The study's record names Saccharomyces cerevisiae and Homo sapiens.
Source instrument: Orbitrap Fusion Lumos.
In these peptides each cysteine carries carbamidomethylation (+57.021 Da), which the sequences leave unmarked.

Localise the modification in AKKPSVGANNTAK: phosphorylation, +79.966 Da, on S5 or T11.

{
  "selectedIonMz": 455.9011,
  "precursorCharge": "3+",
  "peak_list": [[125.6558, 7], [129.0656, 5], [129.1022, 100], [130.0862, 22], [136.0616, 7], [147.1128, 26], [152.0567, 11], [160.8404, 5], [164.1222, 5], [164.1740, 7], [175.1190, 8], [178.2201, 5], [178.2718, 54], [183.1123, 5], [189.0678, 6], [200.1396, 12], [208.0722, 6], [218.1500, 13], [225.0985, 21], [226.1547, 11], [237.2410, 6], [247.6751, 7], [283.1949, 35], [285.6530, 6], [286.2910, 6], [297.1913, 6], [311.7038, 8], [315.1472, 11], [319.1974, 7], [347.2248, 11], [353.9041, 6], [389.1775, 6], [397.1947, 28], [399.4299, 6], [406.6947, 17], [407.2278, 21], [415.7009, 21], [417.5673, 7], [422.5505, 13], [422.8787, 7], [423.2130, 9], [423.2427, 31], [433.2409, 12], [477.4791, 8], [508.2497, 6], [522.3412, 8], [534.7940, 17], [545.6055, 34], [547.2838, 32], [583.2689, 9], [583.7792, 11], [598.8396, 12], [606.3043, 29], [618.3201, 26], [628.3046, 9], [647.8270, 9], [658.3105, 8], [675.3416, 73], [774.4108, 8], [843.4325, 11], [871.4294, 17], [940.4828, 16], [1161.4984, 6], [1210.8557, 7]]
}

y5 at 547.2838, y6 at 618.3201 and y7 at 675.3416 will fit S5 but will not fit T11. The modification is on S5: AKKPS[+79.9663]VGANNTAK.

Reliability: 99%
Identified fragments: y1 at 147.1128; y2 at 218.1500; y3 at 319.1974; y4 at 433.2409; y5 at 547.2838; y6 at 618.3201; y7 at 675.3416; y8 at 774.4108; y11²⁺ at 583.7792; y12²⁺ at 647.8270; b2 at 200.1396; y1-H2O at 129.1022; y1-NH3 at 130.0862; y7-NH3 at 658.3105; y9-H3PO4 at 843.4325; y10-H3PO4 at 940.4828; y11-H3PO4²⁺ at 534.7940; y12-H3PO4²⁺ at 598.8396; b2-NH3 at 183.1123; b6-H3PO4²⁺ at 297.1913; parent-H3PO4³⁺ at 423.2427